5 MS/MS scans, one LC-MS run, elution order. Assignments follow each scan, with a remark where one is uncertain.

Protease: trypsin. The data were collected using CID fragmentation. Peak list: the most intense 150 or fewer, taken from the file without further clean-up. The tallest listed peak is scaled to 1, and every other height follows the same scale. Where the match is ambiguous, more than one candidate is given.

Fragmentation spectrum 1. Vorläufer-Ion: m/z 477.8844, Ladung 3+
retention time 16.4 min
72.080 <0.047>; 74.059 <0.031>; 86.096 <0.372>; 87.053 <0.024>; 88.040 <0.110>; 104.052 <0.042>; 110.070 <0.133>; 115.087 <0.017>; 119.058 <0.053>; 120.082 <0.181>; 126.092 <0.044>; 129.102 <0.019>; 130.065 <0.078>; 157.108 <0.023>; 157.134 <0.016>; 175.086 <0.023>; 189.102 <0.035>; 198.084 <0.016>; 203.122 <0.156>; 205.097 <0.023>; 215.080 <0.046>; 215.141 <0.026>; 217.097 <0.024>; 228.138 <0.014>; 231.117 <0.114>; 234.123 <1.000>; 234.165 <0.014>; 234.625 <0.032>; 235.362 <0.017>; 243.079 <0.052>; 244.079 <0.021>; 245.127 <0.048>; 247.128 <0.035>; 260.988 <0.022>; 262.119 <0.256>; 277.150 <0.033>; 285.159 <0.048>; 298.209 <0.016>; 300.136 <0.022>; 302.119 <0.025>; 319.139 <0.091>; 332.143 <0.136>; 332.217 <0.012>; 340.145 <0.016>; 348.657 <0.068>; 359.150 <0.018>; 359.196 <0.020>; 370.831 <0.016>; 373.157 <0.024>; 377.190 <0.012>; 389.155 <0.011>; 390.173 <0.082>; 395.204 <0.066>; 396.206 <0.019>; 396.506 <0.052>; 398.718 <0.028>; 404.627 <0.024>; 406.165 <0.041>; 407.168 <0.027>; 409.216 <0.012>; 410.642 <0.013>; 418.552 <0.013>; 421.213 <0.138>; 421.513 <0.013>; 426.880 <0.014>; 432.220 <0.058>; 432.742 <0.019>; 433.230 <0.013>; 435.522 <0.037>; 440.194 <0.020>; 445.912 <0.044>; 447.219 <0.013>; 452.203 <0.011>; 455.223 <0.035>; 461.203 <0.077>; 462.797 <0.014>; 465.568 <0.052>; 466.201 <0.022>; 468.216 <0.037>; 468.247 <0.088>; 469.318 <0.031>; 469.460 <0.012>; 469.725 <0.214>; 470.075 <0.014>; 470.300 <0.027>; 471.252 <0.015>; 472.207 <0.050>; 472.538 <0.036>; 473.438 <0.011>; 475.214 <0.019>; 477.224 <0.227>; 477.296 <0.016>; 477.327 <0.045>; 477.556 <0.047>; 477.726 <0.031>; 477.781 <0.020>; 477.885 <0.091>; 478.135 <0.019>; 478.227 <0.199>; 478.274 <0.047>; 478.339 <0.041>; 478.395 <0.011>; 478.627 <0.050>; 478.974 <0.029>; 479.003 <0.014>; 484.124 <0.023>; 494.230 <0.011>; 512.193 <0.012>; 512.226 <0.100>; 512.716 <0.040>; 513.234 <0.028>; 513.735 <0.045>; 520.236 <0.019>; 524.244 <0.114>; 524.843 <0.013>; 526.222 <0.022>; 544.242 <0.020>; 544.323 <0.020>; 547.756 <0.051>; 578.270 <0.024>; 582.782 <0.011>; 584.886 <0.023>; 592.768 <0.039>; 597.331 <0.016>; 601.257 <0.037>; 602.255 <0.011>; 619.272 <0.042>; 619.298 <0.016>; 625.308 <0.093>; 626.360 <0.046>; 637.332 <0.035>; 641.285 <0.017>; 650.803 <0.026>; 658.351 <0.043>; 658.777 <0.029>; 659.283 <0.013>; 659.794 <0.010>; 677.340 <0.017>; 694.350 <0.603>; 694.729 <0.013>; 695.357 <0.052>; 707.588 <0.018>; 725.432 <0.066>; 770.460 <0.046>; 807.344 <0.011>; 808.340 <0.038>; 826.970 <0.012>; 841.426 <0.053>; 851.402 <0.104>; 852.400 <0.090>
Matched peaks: 86.096 immonium L/I | 120.082 immonium F | 110.070 immonium H | 512.226 y4 | 625.308 y5 | 477.885 precursor^3+ | 472.207 precursor-17^3+ | 245.127 y2-17 | 513.735 y9^2+ | 104.052 immonium M | 406.165 b3 | 472.538 precursor-17^3+ isotope | 513.234 y4 isotope | 650.803 y11^2+ | 157.108 y1-18 | 340.145 b6^2+ | 377.190 y6^2+ | 409.216 y3 | 452.203 b8-17^2+ | 807.344 b7
Peptide candidates:
1. MHHIGCQLCFSR (30%)
Measured neutral mass: 1430.631 Da

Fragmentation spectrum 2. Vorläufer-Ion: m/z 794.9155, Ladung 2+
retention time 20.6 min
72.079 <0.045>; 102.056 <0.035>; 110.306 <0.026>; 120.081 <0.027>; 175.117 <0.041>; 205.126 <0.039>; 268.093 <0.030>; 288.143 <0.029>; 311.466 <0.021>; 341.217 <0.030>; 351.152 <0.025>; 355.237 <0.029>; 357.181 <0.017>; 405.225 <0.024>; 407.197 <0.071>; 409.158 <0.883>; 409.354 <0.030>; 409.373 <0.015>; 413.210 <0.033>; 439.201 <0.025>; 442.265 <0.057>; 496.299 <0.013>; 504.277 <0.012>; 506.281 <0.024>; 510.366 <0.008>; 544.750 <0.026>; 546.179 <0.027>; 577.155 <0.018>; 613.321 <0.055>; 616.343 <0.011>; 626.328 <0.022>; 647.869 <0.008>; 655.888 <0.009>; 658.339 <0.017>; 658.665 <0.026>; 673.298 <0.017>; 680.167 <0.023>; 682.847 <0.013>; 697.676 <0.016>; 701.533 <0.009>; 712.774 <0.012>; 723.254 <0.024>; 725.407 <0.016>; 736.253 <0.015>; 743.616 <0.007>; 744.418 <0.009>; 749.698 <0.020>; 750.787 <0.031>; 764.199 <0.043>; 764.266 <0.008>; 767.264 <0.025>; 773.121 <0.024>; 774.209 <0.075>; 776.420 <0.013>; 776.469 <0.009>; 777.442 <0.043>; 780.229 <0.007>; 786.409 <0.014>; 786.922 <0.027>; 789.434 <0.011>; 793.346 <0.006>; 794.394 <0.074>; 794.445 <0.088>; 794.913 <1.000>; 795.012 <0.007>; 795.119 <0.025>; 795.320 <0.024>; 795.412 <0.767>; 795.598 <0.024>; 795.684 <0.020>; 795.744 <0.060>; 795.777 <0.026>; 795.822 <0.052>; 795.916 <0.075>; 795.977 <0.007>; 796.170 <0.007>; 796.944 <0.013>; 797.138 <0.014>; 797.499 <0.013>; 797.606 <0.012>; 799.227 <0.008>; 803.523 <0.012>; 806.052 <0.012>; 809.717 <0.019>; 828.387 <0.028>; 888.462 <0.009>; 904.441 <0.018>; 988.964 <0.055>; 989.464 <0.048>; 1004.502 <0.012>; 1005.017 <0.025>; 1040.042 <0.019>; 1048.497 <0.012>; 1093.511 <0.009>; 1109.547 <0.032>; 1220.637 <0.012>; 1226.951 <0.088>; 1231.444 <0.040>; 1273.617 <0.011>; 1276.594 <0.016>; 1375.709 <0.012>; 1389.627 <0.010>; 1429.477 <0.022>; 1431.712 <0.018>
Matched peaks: -
Peptide candidates: not identified
Measured neutral mass: 1587.816 Da

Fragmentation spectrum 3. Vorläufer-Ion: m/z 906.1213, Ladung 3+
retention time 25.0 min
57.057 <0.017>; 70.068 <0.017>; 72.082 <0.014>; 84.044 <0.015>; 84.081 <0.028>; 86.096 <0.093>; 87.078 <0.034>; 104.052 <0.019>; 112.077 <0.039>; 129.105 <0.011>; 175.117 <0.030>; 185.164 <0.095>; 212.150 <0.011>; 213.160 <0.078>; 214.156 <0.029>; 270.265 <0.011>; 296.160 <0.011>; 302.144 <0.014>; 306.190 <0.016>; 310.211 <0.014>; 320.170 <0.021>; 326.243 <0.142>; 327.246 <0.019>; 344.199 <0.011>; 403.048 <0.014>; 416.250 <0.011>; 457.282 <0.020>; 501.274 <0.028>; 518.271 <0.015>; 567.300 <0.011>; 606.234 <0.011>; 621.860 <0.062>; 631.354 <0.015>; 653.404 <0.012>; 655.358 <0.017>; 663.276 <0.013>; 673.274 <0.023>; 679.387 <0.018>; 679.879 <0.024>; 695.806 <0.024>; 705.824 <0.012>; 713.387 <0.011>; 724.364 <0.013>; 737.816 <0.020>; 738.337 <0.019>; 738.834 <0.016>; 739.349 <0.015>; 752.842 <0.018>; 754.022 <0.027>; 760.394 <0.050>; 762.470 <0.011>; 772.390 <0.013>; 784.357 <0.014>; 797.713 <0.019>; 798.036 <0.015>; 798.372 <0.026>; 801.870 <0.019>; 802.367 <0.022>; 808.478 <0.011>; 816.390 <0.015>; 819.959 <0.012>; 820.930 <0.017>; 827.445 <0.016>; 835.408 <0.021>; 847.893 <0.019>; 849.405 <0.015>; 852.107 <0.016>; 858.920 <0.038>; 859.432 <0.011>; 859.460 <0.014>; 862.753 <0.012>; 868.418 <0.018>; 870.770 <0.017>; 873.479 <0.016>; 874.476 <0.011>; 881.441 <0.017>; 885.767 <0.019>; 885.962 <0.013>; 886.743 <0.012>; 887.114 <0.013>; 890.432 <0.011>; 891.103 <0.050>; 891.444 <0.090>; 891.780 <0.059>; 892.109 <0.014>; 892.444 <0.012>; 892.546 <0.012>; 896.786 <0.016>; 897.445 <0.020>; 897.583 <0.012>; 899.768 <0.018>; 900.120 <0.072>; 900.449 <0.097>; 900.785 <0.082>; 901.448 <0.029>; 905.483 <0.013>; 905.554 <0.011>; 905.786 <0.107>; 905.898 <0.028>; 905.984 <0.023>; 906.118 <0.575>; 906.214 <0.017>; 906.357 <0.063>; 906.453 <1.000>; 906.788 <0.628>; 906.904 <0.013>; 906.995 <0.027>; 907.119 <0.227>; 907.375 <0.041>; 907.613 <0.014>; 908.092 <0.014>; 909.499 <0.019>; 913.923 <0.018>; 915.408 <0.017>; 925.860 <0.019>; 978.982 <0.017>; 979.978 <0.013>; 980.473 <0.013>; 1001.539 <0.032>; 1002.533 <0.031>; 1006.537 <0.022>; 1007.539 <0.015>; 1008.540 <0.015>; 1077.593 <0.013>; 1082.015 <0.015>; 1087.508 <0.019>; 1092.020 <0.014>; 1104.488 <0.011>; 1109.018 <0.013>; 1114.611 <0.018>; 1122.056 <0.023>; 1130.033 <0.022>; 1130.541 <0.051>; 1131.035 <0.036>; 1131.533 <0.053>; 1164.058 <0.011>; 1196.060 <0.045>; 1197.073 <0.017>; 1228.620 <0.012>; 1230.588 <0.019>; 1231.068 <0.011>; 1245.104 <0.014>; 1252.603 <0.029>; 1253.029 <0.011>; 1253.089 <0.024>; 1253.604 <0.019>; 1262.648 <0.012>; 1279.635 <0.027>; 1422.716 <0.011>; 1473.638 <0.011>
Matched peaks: 906.453 precursor^3+ isotope | 906.788 precursor^3+ 2nd isotope | 906.118 precursor^3+ | 907.119 precursor^3+ 3rd isotope | 326.243 b3 | 900.449 precursor-18^3+ isotope | 185.164 a2 | 86.096 immonium L/I | 900.785 precursor-18^3+ 2nd isotope | 213.160 b2 | 900.120 precursor-18^3+ | 621.860 y11^2+ | 1131.533 y20^2+ 2nd isotope | 1130.541 y20^2+ | 760.394 y7 | 1196.060 y21^2+ | 1131.035 y20^2+ isotope | 1001.539 y9 | 175.117 y1 | 1252.603 y22^2+ | 501.274 y9^2+ | 84.081 immonium K-17 | 1122.056 y20-17^2+ | 802.367 b14^2+ isotope | 835.408 y22^3+ | 457.282 b4 | 737.816 b13^2+ | 327.246 b3 isotope | 797.713 y21^3+ | 801.870 b14^2+ | 104.052 immonium M | 679.387 y12^2+ | 1114.611 y10 | 913.923 b16-17^2+ | 70.068 immonium P | 978.982 b17^2+ | 873.479 y8 | 84.044 immonium E-18 | 631.354 y6 | 1082.015 y19^2+ | 518.271 y5 | 849.405 b15-18^2+ | 302.144 y3-17 | 72.082 immonium V | 653.404 b6 | 819.959 y15-18^2+ | 1262.648 b23-18^2+ | 344.199 internal VLM | 874.476 y8 isotope
Peptide candidates:
1. IVLMPVH[+15.9949]TDADIDKIQLEIQAGSR, carrying a calcium ion in place of two protons (+37.947 Da) at an undetermined site (40%)
Measured neutral mass: 2715.342 Da

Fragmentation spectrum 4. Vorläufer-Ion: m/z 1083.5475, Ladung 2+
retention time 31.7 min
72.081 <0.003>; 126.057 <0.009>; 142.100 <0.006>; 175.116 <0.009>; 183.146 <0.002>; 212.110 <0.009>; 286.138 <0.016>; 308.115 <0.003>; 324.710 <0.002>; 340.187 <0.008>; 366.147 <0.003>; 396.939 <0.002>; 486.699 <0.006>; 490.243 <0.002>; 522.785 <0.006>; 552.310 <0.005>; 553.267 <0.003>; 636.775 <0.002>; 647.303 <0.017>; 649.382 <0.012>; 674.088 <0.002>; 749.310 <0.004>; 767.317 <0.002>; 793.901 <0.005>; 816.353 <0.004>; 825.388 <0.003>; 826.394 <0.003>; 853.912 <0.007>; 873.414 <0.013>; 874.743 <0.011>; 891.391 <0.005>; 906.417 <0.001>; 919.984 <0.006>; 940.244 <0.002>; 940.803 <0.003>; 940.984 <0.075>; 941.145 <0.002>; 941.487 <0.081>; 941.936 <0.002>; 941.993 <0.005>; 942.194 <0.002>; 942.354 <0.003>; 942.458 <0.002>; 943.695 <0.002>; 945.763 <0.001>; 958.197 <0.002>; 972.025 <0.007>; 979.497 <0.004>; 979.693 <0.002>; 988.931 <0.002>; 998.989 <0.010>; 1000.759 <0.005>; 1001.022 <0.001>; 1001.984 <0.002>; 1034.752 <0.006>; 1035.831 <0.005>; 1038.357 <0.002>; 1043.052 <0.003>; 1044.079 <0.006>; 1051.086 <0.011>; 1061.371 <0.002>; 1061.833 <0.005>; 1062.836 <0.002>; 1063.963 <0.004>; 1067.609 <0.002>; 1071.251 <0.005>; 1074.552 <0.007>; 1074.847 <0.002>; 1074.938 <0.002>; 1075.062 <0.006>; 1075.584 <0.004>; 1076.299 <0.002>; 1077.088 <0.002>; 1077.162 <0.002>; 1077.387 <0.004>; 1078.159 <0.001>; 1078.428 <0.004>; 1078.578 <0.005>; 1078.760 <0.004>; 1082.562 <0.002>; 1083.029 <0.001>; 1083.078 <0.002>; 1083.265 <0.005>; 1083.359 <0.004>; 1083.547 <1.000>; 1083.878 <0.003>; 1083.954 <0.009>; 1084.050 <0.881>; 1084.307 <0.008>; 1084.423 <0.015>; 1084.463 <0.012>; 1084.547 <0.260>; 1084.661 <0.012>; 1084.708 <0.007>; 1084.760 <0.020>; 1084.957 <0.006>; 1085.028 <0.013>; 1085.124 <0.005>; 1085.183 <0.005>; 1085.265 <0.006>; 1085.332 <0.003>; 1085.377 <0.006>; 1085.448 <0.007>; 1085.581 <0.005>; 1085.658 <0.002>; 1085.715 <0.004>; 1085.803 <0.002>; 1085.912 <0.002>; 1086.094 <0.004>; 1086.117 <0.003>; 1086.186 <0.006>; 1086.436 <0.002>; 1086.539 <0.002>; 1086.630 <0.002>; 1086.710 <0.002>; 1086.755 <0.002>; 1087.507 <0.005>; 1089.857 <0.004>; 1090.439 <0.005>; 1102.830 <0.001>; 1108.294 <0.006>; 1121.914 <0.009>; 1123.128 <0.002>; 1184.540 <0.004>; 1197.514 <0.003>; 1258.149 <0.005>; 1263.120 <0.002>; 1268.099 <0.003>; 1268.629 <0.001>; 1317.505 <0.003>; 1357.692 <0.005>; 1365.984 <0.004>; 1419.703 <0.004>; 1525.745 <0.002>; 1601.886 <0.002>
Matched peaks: -
Peptide candidates: no confident match
Measured neutral mass: 2165.080 Da

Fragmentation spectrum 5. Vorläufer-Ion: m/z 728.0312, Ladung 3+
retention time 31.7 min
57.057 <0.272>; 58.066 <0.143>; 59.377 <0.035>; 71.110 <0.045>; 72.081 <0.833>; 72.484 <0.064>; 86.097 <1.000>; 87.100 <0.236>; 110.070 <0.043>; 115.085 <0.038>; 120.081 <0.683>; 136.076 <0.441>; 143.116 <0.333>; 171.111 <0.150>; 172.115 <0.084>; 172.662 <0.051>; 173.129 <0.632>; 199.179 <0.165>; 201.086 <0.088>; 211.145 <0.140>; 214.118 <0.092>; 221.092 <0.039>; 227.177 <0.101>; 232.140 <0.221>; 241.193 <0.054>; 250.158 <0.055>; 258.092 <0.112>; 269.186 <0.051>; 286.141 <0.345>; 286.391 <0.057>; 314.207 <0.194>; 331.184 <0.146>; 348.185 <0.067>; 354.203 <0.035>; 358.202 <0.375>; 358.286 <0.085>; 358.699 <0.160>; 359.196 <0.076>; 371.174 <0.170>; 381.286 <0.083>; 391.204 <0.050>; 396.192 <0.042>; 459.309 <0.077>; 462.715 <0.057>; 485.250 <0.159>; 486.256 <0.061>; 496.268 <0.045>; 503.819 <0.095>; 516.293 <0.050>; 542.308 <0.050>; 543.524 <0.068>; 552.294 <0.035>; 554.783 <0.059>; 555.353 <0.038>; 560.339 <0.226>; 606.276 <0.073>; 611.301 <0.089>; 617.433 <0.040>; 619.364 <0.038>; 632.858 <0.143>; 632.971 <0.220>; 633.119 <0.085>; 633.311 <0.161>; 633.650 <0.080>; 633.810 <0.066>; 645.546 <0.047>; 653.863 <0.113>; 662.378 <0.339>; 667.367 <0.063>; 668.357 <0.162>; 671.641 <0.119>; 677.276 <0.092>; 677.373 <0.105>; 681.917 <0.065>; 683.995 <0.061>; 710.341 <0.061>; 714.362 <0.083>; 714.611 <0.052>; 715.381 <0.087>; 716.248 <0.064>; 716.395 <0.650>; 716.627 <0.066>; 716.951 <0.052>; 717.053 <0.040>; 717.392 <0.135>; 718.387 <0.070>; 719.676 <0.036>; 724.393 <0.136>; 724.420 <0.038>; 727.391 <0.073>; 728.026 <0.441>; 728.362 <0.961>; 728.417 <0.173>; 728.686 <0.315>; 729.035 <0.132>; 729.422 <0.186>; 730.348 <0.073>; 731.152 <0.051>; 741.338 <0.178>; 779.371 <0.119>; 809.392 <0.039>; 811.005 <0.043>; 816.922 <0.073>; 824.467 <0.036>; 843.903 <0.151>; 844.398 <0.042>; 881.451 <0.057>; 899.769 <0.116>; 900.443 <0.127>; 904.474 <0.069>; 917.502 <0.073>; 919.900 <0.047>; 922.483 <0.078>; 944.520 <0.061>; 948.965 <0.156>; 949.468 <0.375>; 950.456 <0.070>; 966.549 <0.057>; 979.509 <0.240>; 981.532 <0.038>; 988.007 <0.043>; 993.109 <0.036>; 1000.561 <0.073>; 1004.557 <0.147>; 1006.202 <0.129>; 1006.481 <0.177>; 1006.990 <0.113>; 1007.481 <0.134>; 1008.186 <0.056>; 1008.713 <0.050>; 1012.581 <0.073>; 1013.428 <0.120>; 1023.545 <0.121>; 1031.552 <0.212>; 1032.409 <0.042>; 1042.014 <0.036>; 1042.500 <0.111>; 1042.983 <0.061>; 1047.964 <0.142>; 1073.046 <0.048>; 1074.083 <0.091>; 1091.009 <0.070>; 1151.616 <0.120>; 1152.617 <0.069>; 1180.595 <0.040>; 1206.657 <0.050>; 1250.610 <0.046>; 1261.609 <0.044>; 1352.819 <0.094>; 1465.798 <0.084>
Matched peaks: 86.097 immonium L/I | 728.362 precursor^3+ isotope | 72.081 immonium V | 120.081 immonium F | 728.026 precursor^3+ | 286.141 b3 | 143.116 a2 | 979.509 y8 | 87.100 immonium L/I isotope | 1006.481 y18^2+ | 948.965 y17^2+ | 843.903 y15^2+ | 171.111 b2 | 724.393 b7 | 900.443 y16^2+ | 779.371 y14^2+ | 1006.990 y18^2+ isotope | 922.483 y7 | 904.474 y7-18 | 496.268 b5 | 844.398 y15^2+ isotope | 396.192 y6-18^2+ | 809.392 y6 | 1042.014 y19^2+ | 552.294 y4
Peptide candidates:
1. VADPIEVGIAAEGLQEMFVR with a potassium ion in place of a proton (+37.956 Da); the site is not settled (30%)
Measured neutral mass: 2181.072 Da